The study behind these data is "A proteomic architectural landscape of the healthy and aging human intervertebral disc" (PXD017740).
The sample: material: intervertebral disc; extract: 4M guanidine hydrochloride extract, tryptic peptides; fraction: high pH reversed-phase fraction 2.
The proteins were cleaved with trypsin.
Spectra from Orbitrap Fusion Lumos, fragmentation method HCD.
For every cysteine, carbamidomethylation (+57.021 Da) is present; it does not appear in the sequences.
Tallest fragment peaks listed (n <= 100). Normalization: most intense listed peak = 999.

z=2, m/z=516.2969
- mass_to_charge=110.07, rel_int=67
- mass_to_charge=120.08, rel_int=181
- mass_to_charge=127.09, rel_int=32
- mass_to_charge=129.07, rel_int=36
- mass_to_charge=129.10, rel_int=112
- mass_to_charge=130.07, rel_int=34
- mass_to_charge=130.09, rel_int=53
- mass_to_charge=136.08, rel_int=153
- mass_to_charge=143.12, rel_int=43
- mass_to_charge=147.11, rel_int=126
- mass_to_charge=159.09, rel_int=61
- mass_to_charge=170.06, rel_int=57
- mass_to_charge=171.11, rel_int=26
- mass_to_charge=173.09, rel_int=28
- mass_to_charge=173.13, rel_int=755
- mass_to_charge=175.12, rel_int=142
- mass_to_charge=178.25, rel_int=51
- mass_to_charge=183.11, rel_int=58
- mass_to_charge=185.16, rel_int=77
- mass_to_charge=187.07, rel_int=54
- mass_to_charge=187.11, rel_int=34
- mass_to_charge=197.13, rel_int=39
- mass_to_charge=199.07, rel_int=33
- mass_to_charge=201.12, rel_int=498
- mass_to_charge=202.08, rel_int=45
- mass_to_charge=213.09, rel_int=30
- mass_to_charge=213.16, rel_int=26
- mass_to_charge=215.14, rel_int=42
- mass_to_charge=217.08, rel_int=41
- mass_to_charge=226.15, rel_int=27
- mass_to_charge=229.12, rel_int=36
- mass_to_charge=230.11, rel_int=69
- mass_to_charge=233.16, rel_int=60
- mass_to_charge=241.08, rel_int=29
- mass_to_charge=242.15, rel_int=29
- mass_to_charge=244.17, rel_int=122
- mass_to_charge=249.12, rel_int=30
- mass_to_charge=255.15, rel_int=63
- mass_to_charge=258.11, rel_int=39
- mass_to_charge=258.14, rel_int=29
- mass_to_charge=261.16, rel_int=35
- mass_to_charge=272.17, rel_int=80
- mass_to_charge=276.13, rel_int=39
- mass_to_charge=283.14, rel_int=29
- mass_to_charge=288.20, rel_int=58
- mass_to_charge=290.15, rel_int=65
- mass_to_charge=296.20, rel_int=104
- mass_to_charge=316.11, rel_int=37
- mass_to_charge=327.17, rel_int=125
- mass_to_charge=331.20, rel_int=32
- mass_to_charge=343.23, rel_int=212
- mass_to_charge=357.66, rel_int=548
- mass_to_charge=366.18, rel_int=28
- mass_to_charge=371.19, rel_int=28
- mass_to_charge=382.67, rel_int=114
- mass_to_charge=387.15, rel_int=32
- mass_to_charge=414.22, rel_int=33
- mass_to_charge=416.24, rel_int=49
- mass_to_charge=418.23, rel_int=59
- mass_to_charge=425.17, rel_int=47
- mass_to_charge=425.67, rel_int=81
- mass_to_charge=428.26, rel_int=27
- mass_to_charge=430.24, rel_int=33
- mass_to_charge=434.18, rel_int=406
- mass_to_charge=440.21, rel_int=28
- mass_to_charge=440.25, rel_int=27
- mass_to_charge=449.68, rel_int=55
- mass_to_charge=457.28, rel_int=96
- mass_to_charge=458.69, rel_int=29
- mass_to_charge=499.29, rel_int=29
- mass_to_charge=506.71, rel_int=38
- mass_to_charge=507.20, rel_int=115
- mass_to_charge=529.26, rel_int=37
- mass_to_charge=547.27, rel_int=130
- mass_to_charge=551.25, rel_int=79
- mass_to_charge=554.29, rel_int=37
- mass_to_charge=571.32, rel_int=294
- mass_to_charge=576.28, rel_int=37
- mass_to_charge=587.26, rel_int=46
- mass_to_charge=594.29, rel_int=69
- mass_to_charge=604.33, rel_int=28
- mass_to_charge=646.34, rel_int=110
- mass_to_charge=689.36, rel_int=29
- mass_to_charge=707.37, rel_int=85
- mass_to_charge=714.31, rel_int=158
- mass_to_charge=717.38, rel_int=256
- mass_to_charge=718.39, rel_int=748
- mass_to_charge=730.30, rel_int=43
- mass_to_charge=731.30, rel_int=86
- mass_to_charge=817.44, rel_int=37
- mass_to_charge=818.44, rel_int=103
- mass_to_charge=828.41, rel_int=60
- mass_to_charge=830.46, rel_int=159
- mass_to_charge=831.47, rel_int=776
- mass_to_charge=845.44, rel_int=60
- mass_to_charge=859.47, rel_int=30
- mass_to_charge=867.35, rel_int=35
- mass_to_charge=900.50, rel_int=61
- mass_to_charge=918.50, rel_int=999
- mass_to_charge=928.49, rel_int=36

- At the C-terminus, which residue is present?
  Lysine, written K.

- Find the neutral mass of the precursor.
  The expression (m/z − 1.00728) × 2 evaluates to 1030.579 Da.

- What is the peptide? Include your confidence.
  ISLFNNPVK (98%)

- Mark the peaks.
  m/z 120.08: imm(F)
m/z 129.10: y1-H2O
m/z 130.09: y1-NH3
m/z 147.11: y1
m/z 173.13: a2
m/z 183.11: b2-H2O
m/z 197.13: internal-PV
m/z 201.12: b2
m/z 233.16: internal-LF-CO
m/z 261.16: internal-LF
m/z 296.20: b3-H2O
m/z 343.23: y3
m/z 416.24: y7^2+
m/z 440.25: y4-NH3
m/z 457.28: y4
m/z 554.29: y5-NH3
m/z 571.32: y5
m/z 689.36: b6
m/z 718.39: y6
m/z 831.47: y7
m/z 900.50: y8-H2O
m/z 918.50: y8

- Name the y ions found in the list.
  y1, y3, y4, y5, y6, y7 and y8.

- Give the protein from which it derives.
  Asporin (ASPN, Q9BXN1), residues 347 to 355.

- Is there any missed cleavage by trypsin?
  No.

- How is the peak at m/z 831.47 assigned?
  The peak at m/z 831.47 comes from y7, that is, the last 7 residues (LFNNPVK), charge 1+.